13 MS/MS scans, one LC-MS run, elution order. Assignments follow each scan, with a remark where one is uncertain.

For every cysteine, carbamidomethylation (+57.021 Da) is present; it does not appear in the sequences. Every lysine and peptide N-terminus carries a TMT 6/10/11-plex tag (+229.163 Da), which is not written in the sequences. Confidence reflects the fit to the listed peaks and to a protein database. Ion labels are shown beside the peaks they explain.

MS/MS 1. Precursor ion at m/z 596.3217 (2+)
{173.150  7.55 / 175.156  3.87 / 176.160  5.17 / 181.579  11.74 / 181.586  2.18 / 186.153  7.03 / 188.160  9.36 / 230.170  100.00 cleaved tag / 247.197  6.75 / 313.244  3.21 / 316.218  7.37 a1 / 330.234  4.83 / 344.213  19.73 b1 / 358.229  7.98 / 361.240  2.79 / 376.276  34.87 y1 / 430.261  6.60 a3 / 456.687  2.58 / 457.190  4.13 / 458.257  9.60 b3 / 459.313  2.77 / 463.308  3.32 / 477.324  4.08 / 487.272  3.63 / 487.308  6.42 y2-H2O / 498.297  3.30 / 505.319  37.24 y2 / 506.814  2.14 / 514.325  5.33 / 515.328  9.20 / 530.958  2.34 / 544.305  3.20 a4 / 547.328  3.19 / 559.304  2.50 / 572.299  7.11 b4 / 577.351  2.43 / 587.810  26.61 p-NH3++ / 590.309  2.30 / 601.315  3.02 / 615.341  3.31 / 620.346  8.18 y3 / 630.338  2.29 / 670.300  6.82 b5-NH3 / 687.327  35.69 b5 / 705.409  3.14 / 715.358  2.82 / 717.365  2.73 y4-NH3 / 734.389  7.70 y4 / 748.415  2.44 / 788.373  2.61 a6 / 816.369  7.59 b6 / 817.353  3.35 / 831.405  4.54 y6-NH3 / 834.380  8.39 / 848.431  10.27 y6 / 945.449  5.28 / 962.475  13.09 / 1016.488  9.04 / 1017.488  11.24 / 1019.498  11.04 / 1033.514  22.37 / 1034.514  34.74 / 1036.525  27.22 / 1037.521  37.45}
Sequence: NGGNDEK, 99%
Modifications: only the fixed ones; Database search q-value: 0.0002

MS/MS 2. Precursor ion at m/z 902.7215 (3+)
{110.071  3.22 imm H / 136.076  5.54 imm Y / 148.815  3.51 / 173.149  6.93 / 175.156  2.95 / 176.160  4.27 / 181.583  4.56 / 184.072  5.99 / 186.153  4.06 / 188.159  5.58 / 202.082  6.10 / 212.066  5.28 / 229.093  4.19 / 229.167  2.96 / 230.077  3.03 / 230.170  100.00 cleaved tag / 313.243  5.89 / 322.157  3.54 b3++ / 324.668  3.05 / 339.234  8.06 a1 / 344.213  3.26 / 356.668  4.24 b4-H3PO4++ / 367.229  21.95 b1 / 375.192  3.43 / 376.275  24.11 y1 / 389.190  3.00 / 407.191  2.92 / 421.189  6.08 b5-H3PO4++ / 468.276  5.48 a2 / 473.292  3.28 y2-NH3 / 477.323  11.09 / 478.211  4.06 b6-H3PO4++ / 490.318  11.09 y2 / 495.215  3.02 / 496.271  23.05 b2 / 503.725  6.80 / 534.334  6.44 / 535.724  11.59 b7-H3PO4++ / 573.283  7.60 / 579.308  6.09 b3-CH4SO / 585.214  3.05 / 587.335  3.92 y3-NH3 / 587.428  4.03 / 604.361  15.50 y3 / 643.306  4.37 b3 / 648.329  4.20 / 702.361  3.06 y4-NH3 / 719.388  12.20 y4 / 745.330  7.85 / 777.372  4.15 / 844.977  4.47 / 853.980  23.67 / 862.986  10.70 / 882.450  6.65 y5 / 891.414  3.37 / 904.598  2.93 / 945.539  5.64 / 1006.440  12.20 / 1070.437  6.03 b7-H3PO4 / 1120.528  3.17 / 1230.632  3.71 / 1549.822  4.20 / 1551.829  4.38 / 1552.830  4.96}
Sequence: HEM(ox)S(ph)ENDINSNNNYDNNK, 99%
Modifications: oxidation on M3 and phosphorylation on S4; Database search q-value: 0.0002

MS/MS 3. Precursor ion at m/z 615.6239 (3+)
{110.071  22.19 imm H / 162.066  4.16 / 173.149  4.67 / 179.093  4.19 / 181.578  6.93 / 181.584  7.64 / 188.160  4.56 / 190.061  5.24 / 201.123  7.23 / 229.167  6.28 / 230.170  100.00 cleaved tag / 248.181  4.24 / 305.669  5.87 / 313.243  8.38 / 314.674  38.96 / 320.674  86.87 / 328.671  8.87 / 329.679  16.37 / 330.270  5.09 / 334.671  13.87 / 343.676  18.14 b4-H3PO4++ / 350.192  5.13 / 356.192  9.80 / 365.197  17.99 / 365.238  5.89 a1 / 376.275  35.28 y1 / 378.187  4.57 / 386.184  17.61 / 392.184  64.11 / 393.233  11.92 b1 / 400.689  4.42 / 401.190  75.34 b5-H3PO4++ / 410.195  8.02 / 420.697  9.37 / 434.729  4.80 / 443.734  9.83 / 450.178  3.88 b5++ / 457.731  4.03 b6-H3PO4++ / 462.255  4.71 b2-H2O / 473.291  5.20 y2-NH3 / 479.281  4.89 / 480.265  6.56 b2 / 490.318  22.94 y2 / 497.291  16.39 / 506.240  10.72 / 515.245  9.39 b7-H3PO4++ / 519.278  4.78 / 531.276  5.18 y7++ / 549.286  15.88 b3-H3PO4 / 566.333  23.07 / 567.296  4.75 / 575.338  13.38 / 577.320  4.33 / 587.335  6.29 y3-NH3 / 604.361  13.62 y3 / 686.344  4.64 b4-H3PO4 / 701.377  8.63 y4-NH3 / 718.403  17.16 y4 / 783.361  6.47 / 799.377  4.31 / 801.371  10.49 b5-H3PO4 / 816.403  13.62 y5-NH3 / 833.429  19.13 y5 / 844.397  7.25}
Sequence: YSS(ph)HDIDNNNK, 90%; or YS(ph)SHDIDNNNK, 10%
Modifications: phosphorylation on S3; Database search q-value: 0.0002

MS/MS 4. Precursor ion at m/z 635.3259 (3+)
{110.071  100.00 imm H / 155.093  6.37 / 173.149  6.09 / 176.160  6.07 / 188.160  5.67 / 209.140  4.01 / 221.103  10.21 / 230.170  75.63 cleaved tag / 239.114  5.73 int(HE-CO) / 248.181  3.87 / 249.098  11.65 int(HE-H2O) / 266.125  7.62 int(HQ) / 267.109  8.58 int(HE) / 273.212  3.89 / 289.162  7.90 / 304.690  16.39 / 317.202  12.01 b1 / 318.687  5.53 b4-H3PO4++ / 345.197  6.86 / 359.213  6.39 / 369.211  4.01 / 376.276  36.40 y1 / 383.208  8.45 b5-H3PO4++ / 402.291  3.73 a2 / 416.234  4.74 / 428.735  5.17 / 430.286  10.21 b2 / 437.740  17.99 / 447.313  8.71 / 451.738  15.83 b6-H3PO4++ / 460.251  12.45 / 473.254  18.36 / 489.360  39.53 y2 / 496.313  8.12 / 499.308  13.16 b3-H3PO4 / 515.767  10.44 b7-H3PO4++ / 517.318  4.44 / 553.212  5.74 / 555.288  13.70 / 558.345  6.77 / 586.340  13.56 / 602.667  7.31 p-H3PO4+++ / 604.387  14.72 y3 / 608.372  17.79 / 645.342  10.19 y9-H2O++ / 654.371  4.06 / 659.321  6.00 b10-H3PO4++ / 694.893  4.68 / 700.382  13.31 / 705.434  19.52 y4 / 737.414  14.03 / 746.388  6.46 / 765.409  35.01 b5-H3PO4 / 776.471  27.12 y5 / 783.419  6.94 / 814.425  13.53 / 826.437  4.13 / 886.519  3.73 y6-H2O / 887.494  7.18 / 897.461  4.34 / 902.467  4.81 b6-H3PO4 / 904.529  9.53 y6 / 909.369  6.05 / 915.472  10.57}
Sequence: SIS(ph)HEHQATDLK, 99%
Modifications: phosphorylation on S3

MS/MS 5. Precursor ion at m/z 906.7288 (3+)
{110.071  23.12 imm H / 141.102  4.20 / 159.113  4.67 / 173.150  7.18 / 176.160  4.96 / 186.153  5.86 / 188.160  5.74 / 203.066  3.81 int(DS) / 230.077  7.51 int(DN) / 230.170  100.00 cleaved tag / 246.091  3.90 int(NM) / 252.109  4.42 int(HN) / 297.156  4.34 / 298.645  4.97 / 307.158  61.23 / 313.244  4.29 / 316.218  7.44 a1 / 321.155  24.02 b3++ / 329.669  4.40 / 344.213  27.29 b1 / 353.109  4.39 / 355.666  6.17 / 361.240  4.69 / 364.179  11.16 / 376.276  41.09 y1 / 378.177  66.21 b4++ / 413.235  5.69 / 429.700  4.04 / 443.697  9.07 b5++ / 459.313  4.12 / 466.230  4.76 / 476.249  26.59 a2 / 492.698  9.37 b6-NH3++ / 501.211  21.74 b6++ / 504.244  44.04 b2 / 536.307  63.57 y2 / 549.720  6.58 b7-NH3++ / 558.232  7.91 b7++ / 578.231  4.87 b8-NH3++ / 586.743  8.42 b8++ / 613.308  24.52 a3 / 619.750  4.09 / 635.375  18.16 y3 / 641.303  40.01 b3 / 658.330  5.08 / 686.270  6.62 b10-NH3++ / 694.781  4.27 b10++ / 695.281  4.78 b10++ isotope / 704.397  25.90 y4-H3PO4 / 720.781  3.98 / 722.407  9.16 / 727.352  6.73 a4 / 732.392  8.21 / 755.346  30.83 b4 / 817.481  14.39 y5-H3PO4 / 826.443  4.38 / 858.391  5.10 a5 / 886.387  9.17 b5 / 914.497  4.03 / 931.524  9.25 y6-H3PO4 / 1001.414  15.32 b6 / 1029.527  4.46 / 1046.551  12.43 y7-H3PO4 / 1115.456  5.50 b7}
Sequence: NCHNMDNGTDSVDNLS(ph)VCK, 99%
Modifications: phosphorylation on S16

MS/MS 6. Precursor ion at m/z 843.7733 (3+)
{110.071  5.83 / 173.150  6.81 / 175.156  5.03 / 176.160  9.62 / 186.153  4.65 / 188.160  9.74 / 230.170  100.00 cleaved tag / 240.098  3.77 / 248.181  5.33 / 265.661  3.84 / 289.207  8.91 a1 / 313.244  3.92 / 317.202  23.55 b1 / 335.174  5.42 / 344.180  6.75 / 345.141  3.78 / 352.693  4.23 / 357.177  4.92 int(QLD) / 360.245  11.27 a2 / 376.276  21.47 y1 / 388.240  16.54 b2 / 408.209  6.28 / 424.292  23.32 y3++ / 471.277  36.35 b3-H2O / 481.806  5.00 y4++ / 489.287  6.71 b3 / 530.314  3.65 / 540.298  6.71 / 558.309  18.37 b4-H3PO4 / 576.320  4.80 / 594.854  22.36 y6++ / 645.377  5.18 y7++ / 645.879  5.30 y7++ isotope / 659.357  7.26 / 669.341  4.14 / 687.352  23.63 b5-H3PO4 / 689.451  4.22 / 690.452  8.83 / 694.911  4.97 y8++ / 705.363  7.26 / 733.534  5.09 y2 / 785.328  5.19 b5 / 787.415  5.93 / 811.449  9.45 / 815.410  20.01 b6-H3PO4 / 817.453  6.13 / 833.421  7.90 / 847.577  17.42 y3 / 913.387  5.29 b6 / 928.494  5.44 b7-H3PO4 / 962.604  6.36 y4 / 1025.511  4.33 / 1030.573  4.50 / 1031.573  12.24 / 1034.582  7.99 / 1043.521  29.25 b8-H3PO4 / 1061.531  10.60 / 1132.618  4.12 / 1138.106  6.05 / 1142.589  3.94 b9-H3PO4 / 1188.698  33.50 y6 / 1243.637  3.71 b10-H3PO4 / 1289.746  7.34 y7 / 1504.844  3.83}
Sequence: SATS(ph)EQLDVTPEDNKK, 90%; or SAT(ph)SEQLDVTPEDNKK, 10%
Modifications: phosphorylation on S4; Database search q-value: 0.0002

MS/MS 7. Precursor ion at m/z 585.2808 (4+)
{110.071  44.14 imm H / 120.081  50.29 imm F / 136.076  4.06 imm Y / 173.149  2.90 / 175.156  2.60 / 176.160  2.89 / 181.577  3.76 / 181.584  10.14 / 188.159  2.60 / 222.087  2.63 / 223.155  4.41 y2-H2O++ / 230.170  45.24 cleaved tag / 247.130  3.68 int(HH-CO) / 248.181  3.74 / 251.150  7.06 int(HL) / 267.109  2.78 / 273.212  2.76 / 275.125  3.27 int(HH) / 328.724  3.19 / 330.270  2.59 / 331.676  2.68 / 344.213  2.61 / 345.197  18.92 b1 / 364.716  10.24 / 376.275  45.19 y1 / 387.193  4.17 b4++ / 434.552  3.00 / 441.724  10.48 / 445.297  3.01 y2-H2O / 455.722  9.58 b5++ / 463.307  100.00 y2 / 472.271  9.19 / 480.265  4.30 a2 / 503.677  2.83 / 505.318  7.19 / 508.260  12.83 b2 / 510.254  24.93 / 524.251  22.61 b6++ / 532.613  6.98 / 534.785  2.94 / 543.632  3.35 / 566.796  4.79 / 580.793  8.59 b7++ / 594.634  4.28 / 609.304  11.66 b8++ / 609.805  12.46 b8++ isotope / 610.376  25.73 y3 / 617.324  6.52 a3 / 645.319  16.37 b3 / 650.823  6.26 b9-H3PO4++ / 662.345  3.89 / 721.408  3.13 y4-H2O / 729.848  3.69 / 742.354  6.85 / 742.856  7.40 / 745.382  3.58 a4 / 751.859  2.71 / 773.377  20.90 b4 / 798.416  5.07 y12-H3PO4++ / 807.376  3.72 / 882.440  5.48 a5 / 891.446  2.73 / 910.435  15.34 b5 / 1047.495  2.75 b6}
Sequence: DYHQHHLGT(ph)SNEFSK, 80%; or DYHQHHLGTS(ph)NEFSK, 20%

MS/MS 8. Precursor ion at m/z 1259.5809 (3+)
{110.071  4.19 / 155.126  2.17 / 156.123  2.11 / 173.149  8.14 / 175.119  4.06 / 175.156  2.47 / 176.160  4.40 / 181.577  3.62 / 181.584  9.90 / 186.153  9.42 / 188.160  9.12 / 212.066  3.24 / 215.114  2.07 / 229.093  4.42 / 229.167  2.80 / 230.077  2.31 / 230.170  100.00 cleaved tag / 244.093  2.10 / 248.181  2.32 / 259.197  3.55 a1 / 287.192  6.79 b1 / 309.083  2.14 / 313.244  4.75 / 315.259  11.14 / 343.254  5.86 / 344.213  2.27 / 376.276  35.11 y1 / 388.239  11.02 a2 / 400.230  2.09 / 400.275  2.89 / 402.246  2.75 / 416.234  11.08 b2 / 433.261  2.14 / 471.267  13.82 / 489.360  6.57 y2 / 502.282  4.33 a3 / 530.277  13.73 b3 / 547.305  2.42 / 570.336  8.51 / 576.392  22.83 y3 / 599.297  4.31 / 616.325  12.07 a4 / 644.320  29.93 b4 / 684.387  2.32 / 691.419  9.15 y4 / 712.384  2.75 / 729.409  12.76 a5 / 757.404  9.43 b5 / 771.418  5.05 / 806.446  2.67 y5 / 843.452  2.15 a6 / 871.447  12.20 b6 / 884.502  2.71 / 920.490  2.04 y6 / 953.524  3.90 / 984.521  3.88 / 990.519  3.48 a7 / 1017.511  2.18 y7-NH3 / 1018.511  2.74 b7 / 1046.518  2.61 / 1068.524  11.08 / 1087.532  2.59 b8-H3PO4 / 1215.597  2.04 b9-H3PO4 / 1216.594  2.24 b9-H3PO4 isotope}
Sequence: GENNINFS(ph)QKEEENDNNNNNNDDSIK, 99%
Modifications: phosphorylation on S8; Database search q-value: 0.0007

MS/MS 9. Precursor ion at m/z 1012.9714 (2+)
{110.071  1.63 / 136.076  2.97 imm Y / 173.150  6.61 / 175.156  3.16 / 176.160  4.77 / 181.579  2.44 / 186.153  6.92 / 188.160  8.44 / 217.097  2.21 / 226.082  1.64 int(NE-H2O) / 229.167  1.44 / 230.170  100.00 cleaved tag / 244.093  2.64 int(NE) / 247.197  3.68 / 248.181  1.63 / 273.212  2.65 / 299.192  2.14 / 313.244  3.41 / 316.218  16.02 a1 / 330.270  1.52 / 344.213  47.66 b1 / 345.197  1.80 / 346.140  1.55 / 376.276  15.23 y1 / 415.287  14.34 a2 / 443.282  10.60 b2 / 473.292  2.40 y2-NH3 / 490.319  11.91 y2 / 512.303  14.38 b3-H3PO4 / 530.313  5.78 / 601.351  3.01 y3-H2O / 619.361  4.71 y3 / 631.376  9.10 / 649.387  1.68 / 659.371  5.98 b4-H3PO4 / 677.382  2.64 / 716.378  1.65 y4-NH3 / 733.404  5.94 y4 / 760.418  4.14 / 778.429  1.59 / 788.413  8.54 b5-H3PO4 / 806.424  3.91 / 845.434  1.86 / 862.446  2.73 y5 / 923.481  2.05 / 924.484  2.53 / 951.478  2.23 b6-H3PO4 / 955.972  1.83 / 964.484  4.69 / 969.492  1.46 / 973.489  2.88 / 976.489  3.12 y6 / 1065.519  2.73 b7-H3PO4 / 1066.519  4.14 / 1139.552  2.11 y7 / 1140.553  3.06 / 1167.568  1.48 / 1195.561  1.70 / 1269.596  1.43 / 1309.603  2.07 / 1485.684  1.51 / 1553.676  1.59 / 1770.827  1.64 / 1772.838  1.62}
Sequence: NVS(ph)FEYNENENK, 98%
Modifications: phosphorylation on S3

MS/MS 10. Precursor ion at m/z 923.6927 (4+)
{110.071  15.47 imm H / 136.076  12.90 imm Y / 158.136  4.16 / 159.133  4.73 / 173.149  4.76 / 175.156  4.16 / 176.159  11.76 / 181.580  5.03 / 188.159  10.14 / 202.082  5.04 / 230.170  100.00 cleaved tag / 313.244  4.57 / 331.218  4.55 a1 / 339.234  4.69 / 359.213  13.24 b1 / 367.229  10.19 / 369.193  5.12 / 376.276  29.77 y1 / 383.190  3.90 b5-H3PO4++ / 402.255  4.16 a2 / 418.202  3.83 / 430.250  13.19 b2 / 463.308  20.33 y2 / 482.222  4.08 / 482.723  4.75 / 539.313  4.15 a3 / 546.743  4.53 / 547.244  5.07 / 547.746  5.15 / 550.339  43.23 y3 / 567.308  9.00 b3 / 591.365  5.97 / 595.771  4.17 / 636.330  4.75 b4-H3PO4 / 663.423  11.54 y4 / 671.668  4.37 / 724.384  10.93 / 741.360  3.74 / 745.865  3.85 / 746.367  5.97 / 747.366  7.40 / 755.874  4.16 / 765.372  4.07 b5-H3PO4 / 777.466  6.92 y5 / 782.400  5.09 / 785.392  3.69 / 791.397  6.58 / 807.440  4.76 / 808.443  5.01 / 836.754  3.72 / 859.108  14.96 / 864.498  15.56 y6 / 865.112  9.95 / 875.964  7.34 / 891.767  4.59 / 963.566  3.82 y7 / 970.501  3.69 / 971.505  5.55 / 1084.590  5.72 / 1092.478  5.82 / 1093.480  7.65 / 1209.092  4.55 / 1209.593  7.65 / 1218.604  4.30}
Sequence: EAHS(ph)ES(ph)EEPVHKNDGSTLYVSNLSSK, 30%; or EAHS(ph)ESEEPVHKNDGS(ph)TLYVSNLSSK, 20%; or EAHS(ph)ESEEPVHKNDGSTLY(ph)VSNLSSK, 15%; or EAHS(ph)ESEEPVHKNDGST(ph)LYVSNLSSK, 15%; or other, 20%

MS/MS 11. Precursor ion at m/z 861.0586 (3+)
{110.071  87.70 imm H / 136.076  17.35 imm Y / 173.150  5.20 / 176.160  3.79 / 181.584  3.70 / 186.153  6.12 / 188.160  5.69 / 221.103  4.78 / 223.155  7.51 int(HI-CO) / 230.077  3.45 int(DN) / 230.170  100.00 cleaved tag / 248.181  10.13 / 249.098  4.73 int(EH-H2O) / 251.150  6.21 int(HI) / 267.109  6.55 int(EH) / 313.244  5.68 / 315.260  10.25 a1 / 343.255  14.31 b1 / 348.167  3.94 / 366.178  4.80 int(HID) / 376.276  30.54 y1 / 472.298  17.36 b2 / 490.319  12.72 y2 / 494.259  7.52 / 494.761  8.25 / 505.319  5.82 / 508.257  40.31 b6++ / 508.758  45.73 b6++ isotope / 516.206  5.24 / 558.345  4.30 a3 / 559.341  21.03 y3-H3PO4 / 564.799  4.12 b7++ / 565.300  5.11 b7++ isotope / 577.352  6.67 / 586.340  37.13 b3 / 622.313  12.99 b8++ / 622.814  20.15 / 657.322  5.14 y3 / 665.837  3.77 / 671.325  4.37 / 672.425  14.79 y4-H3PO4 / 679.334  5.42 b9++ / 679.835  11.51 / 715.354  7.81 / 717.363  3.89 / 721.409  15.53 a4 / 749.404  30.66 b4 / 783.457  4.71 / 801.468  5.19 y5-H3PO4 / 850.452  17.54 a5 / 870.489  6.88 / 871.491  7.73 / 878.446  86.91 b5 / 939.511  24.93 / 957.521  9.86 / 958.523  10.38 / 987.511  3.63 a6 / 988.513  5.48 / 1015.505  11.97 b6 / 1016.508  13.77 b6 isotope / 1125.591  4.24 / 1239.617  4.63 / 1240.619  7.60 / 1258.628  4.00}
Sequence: IENYEHIDNAS(ph)SEIS(ph)NK, 50%; or IENYEHIDNASS(ph)EIS(ph)NK, 45%

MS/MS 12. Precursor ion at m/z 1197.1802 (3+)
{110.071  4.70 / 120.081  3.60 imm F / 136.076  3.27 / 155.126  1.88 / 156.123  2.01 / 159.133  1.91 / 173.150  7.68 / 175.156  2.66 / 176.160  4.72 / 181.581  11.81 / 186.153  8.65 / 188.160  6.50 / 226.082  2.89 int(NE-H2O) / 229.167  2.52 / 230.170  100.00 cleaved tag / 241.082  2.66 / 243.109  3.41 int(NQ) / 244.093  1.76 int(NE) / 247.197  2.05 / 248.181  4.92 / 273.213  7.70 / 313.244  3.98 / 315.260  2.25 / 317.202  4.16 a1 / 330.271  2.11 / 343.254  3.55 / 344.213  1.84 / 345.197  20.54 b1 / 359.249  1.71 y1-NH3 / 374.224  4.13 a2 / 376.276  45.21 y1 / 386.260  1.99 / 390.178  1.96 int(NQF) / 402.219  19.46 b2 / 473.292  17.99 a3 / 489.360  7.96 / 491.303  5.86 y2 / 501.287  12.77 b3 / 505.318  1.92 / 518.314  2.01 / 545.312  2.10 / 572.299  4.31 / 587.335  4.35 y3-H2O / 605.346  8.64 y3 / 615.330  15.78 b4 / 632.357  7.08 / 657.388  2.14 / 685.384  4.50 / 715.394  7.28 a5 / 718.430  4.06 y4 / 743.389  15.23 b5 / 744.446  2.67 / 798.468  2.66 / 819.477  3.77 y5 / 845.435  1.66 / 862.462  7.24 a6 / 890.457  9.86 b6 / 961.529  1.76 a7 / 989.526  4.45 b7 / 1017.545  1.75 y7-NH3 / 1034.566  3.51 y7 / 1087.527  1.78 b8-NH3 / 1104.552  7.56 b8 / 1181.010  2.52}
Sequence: DGVNQFVDES(ph)TNEEERDS(ph)DNTTLNDK, 50%; or DGVNQFVDES(ph)T(ph)NEEERDSDNTTLNDK, 30%; or DGVNQFVDEST(ph)NEEERDS(ph)DNTTLNDK, 20%

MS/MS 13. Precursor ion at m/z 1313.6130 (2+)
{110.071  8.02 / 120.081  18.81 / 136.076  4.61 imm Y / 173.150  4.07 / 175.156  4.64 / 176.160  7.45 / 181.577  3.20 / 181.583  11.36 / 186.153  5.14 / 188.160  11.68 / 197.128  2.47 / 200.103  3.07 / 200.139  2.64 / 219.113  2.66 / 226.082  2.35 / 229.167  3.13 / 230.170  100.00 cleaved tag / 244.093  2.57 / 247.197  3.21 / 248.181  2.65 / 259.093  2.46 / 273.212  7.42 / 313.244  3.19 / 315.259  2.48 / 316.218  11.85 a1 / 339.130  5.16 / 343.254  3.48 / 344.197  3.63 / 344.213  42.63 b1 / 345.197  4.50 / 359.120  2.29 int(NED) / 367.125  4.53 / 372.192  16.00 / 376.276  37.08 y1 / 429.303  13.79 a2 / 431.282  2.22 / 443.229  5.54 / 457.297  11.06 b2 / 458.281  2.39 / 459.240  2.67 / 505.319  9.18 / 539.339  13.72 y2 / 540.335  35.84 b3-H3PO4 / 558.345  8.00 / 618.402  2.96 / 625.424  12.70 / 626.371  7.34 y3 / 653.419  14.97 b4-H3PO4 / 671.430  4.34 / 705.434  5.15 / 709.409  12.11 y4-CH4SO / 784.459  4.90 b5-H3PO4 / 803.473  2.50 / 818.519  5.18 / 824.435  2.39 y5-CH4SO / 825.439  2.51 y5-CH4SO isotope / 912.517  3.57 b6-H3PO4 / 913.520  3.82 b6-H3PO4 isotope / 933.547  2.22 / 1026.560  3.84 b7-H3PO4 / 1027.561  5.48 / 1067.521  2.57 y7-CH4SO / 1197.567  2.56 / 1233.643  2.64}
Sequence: NLT(ph)LMQNIEENEDM(ox)SYK, 98%
Modifications: phosphorylation on T3 and oxidation on M14

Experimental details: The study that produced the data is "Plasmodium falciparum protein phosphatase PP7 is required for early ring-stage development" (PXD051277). The sample was obtained from Plasmodium falciparum 3D7. Experimental condition: strain: 3D7 DiCre PP7-HA:loxP; material: schizonts (saponin-lysed parasite pellet); medium: RPMI 1640 with Albumax II in human erythrocytes; extract: SMOAC phosphopeptide enrichment, basic reversed-phase fractionation; tmt channels: vehicle (DMSO) vs rapamycin-induced PP7 disruption, 5 each; fraction: fraction 4. Proteins were proteolysed with trypsin. Instrument: Orbitrap Eclipse, HCD.